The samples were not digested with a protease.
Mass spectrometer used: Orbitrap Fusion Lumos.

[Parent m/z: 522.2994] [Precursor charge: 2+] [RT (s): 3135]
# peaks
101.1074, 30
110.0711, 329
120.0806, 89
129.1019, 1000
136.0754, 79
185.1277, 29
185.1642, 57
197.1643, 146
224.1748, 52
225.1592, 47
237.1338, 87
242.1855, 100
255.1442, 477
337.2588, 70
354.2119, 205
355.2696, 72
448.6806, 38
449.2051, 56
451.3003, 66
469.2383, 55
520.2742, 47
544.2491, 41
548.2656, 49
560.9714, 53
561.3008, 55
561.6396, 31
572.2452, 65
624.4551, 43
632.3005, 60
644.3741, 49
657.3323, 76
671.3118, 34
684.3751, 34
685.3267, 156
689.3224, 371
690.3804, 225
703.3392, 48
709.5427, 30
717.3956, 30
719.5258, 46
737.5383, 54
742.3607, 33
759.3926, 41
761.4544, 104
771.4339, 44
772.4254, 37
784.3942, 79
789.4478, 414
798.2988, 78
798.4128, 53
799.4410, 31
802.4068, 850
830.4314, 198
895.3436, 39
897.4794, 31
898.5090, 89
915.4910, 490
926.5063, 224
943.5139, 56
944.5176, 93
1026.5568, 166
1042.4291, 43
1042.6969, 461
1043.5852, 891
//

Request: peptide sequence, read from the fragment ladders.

Charge 2+ and m/z 522.2994 put the neutral mass of the precursor at 1042.584 Da.

y ions, from the C-terminus, starting at water plus a proton (19.018):
y2 255.1442: +236.1264 = possibly H + V (order not shown)
y3 354.2119: +99.0677 = V
y4 469.2383: +115.0264 = D
y5 632.3005: +163.0622 = Y
y6 689.3224: +57.0219 = G
y7 802.4068: +113.0844 = L/I
y8 915.4910: +113.0842 = L/I
Delta (MH+ - last y): 128.10 = K

We read the b series from the N-terminus, starting from a proton (1.007):
b2 242.1855: +241.1782 = possibly K + L/I (order not shown)
b3 355.2696: +113.0841 = L/I
b? 690.3804: +335.1108 = an unassigned stretch
b? 789.4478: +99.0674 = V
b? 926.5063: +137.0585 = H
Subtract the last b ion from the whole peptide (MH+, less water): 99.07 = V

It matches KLLGYDVHV, which is 1042.581 Da by calculation. The mass differences alone cannot distinguish L from I.

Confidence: firm, 99%
Assignments:
* 255.14 = y(2)
* 354.21 = y(3)
* 469.24 = y(4)
* 632.30 = y(5)
* 689.32 = y(6)
* 802.41 = y(7)
* 915.49 = y(8)
* 242.19 = b(2)
* 355.27 = b(3)
* 690.38 = b(6)
* 789.45 = b(7)
* 926.51 = b(8)
* 237.13 = y(2)-H2O
* 671.31 = y(6)-H2O
* 784.39 = y(7)-H2O
* 897.48 = y(8)-H2O
* 224.17 = b(2)-H2O
* 225.16 = b(2)-NH3
* 337.26 = b(3)-H2O
* 771.43 = b(7)-H2O
* 772.43 = b(7)-NH3
* 101.11 = a(1)
* 761.45 = a(7)
* 898.51 = a(8)
* 1043.59 = precursor
* 449.21 = internal LGYD
* 110.07 = imm. H
* 136.08 = imm. Y